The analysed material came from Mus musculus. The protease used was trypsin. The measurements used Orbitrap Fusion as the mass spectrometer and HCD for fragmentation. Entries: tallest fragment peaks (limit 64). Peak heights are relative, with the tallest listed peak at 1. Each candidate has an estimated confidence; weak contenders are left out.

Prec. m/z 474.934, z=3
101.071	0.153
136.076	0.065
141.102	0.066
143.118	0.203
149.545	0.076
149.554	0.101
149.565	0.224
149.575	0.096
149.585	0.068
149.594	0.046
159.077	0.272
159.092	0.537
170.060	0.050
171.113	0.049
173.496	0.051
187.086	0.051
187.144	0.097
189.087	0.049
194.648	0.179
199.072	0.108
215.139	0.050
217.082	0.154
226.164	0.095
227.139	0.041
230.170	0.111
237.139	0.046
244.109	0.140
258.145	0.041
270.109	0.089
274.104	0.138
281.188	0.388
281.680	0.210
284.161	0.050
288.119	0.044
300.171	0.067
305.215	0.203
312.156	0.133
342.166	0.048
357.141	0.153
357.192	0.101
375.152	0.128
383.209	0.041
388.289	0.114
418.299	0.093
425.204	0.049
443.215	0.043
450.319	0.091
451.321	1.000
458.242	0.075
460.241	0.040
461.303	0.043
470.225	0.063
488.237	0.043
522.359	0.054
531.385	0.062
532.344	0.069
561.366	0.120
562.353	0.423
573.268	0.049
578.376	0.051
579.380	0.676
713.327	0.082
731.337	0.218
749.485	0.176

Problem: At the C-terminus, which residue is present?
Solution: Lysine [K].

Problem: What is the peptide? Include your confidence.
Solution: SADTLWGIQK[TMTpro], probability 0.99

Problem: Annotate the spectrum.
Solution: 451.321 y(1); 226.164 y(1)(2+); 579.380 y(2); 749.485 y(4); 159.077 b(2); 274.104 b(3); 375.152 b(4); 488.237 b(5); 731.337 b(7); 561.366 y(2)-H2O; 562.353 y(2)-NH3; 281.680 y(2)-NH3(2+); 357.141 b(4)-H2O; 470.225 b(5)-H2O; 713.327 b(7)-H2O; 460.241 a(5); 143.118 GI-CO internal; 171.113 GI internal; 187.144 TL-CO internal; 189.087 DT-CO internal; 199.072 DT-H2O internal; 215.139 TL internal; 217.082 DT internal; 244.109 WG internal; 270.109 ADT-H2O internal; 288.119 ADT internal; 300.171 LW internal; 357.192 LWG internal; 458.242 TLWG internal; 101.071 imm. Q; 159.092 imm. W; 305.215 whole tag

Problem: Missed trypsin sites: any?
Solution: None present.

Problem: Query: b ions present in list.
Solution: b2, b3, b4, b5 and b7.

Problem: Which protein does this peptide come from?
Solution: L-lactate dehydrogenase A chain (Ldha, P06151), residues 319 to 328.

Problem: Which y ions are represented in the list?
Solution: y1, y2 and y4.